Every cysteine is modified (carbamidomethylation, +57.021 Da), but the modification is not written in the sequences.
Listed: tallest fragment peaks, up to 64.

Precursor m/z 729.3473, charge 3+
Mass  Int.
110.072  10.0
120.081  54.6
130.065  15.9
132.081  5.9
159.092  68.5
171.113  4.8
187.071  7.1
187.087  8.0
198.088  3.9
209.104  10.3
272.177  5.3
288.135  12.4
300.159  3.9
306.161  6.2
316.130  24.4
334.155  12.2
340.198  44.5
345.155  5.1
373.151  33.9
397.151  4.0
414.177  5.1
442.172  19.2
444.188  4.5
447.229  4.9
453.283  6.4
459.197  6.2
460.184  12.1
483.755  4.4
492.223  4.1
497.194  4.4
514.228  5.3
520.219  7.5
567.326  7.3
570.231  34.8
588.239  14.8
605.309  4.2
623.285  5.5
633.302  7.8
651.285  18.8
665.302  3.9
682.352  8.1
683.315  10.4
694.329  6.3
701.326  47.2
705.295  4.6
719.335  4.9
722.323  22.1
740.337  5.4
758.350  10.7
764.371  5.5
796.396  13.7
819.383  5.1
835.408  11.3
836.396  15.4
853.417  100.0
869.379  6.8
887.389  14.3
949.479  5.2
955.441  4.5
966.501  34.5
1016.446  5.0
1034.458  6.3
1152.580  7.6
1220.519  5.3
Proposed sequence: [Gln->pyro-Glu]-QGFGSQLGEFWLGNDNIHAL, 99%
Calculated mass: 2185.0229 Da | Precursor error: -1.3 ppm | Bond coverage: 15 of 19 | Source protein: Ficolin-1 (FCN1, O00602) | Position in protein: 177-196 | Protein's organism: Homo sapiens | Precursor neutral mass: 2185.020 Da | Residues the ladder does not order: Q1-F3, H18-L20
Peak annotations:
imm(H)	110.072
imm(F)	120.081
imm(W)	159.092
int(LG)	171.113
int(GE)	187.071
int(HA)	209.104
a3	288.135
int(FW-28)	306.161
b3	316.130
int(FW)	334.155
y3	340.198
a4	345.155
b4	373.151
b5-18	442.172
y4	453.283
b5	460.184
y9^2+	483.755
int(GEFW)	520.219
y5	567.326
b6-18	570.231
b6	588.239
y6	682.352
b7-18	683.315
b7	701.326
b8-18	740.337
b8	758.350
y7	796.396
y8-18	835.408
y8-17	836.396
y8	853.417
b9-18	869.379
b9	887.389
y9-17	949.479
y9	966.501
b10-18	1016.446
b10	1034.458
y10	1152.580

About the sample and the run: The sample was prepared from Homo sapiens. Acquired with HCD fragmentation.